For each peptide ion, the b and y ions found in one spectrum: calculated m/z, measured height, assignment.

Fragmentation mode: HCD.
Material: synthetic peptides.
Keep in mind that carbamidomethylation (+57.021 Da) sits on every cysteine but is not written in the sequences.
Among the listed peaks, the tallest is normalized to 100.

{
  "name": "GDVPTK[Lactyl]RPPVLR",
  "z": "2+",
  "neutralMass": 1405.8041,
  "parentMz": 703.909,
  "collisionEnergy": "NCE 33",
  "mz": [173.056,175.119,272.124,288.203,369.177,369.243,469.301,484.324,519.825,568.351,581.377,617.885,737.478,826.442,1038.642,1135.695,1232.700],
  "intensity": [1,11,1,1,1,1,1,1,1,6,10,100,1,2,1,1,3],
  "label": ["b2","y1","b3","y2","b4","y6 2+","y7 2+","y4","y8 2+","y9 2+","y5","y10 2+","y6","b7","y8","y9","b11"]
}

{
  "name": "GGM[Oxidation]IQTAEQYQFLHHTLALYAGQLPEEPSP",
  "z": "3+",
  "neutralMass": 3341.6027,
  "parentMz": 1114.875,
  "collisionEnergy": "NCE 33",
  "mz": [116.071,203.103,262.086,300.155,375.170,429.198,503.228,604.276,655.293,1021.991,1078.533,1160.065,1195.583,1288.124,1522.234],
  "intensity": [41,37,49,100,9,6,9,5,37,15,17,6,5,15,6],
  "label": ["y1","y2","b3","y3","b4","y4","b5","b6","y6","b18 2+","b19 2+","b20 2+","b21 2+","b23 2+","b27 2+"]
}

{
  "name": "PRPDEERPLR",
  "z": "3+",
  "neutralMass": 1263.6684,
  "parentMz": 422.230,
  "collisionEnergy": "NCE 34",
  "mz": [175.119,193.132,233.624,254.161,271.182,288.203,298.145,335.703,362.667,385.256,400.225,440.717,466.241,506.265,545.786,595.283,724.326],
  "intensity": [59,15,9,55,27,14,5,100,6,70,61,19,65,86,7,28,15],
  "label": ["y1","y3 2+","b4 2+","b2","y4 2+","y2","b5 2+","y5 2+","b6 2+","y3","y6 2+","b7 2+","b4","y8 2+","b9 2+","b5","b6"]
}

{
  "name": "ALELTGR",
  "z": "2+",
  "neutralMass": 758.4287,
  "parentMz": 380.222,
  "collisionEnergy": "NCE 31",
  "mz": [175.119,185.128,232.140,314.171,333.188,344.703,427.255,446.272,528.303,575.315,585.324,688.399],
  "intensity": [7,43,10,7,23,3,1,49,1,100,1,5],
  "label": ["y1","b2","y2","b3","y3","y6 2+","b4","y4","b5","y5","b6","y6"]
}

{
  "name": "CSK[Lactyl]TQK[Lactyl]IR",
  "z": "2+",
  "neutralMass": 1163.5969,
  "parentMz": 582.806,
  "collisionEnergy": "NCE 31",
  "mz": [175.119,288.203,308.692,459.274,488.319,495.750,502.790,616.378,717.425,917.541,990.492,1004.573],
  "intensity": [100,17,1,4,17,3,1,21,50,19,4,9],
  "label": ["y1","y2","y4 2+","y6 2+","y3","b7 2+","y7 2+","y4","y5","y6","b7","y7"]
}

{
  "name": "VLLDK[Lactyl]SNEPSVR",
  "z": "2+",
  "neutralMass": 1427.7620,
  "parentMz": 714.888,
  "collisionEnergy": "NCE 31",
  "mz": [175.119,213.160,274.187,326.244,361.219,458.272,494.757,578.298,587.315,608.812,641.387,665.354,701.358,788.390,971.504,988.506,1068.557,1103.533,1216.617,1329.701],
  "intensity": [100,60,31,5,1,64,5,1,15,7,4,1,29,43,4,29,1,42,33,4],
  "label": ["y1","b2","y2","b3","y3","y4","y8 2+","b10 2+","y5","y10 2+","b5","y11 2+","y6","y7","b8","y8","b9","y9","y10","y11"]
}

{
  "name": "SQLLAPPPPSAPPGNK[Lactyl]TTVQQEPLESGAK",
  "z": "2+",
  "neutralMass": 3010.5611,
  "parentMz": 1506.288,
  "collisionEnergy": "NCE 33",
  "mz": [329.182,362.203,701.383,977.000,1153.087,1201.614,1204.626,1250.140,1952.992],
  "intensity": [32,20,42,23,49,27,18,100,26],
  "label": ["b3","y4","y7","y18 2+","y22 2+","y23 2+","b23 2+","y24 2+","y18"]
}

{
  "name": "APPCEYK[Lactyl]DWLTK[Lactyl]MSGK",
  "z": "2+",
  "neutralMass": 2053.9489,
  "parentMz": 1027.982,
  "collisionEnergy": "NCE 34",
  "mz": [147.113,169.097,204.134,266.150,291.166,422.207,622.323,723.371,836.455,1022.534,1137.561,1337.677,1500.740],
  "intensity": [52,91,52,16,100,95,55,75,59,58,56,25,23],
  "label": ["y1","b2","y2","b3","y3","y4","y5","y6","y7","y8","y9","y10","y11"]
}

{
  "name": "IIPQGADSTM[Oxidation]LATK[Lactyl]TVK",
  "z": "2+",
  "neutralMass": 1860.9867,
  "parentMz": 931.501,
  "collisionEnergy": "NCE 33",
  "mz": [147.113,227.175,246.181,347.229,547.345,648.393,719.430,769.890,818.417,832.514,979.549,1080.597,1167.629,1282.656,1353.693,1410.714,1635.826],
  "intensity": [19,11,12,25,13,25,28,7,100,14,10,11,24,21,7,47,10],
  "label": ["y1","b2","y2","y3","y4","y5","y6","y14 2+","y15 2+","y7","y8","y9","y10","y11","y12","y13","y15"]
}

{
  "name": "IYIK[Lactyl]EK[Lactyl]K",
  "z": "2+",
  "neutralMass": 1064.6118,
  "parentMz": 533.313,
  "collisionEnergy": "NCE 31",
  "mz": [147.113,277.155,338.697,347.229,390.239,395.239,476.271,476.771,590.355,676.388,719.397,789.472,952.535],
  "intensity": [17,58,5,35,3,16,22,13,1,66,1,100,48],
  "label": ["y1","b2","y4 2+","y2","b3","y5 2+","y3","y6 2+","b4","y4","b5","y5","y6"]
}

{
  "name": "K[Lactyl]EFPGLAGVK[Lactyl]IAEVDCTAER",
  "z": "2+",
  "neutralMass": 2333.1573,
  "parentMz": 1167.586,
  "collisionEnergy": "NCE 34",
  "mz": [175.119,330.166,477.234],
  "intensity": [100,52,38],
  "label": ["y1","b2","b3"]
}